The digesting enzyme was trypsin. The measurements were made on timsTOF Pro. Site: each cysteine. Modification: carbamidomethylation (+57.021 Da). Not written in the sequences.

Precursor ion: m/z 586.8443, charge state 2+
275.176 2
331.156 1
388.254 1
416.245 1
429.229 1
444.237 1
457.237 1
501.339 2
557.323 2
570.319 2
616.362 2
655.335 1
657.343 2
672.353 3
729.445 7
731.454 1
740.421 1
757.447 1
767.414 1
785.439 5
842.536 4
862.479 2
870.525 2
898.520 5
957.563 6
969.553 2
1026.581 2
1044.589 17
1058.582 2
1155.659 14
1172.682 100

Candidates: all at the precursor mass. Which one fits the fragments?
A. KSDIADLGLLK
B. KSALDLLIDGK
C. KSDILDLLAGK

The peptide is KSDILDLLAGK (C).

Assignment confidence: very strong
Marked peaks:
ion	m/z
y3	275.176
b3	331.156
y4	388.254
a4	416.245
int SDIL	429.229
b4	444.237
y5	501.339
b5	557.323
y6	616.362
b6-17	655.335
b6	672.353
y7	729.445
a7	757.447
b7	785.439
y8	842.536
a8	870.525
b8	898.520
y9	957.563
b9	969.553
b10	1026.581
y10	1044.589
p	1172.682